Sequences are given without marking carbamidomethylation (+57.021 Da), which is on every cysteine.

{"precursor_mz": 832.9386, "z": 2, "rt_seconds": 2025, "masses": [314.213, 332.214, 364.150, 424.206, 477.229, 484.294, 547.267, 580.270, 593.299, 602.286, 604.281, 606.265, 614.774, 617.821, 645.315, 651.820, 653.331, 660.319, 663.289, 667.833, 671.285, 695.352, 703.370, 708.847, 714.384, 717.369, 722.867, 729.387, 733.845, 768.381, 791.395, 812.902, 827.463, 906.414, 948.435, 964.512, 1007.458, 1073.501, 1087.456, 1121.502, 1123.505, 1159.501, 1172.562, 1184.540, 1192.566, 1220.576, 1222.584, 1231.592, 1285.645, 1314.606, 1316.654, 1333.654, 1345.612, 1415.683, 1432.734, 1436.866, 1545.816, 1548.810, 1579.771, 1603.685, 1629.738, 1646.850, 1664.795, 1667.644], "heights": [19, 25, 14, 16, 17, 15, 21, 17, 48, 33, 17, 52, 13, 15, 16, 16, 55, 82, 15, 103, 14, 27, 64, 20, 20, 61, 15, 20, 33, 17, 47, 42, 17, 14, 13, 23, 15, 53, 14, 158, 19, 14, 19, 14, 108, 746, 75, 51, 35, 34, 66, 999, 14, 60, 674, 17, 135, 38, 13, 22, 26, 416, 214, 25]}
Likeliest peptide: LFTDEGKDTNVIVLT, secure, 99%
Modified residues: none
Molecular formula: C74H121N17O26
Explained intensity: 61%
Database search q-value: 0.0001
Organism: Periconia digitata
Peptide ends: one end was not made by the enzyme
Annotated peaks:
* 332.214 = y3+
* 477.229 = b4+
* 606.265 = b5+
* 663.289 = b6+
* 791.395 = b7+
* 906.414 = b8+
* 1007.458 = b9+
* 1121.502 = b10+
* 1220.576 = b11+
* 1333.654 = b12+
* 1432.734 = b13+
* 1545.816 = b14+
* 314.213 = y3-H2O+
* 1285.645 = y12-H2O+
* 602.286 = b11-NH3++
* 1316.654 = b12-NH3+
* 1415.683 = b13-NH3+
* 364.150 = FTD internal

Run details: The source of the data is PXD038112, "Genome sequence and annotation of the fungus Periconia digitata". Species sampled: Periconia digitata. Sample details: strain: Y3 (CNCM I-4278); material: mycelium. Protease used: trypsin. Instrument | timsTOF Pro.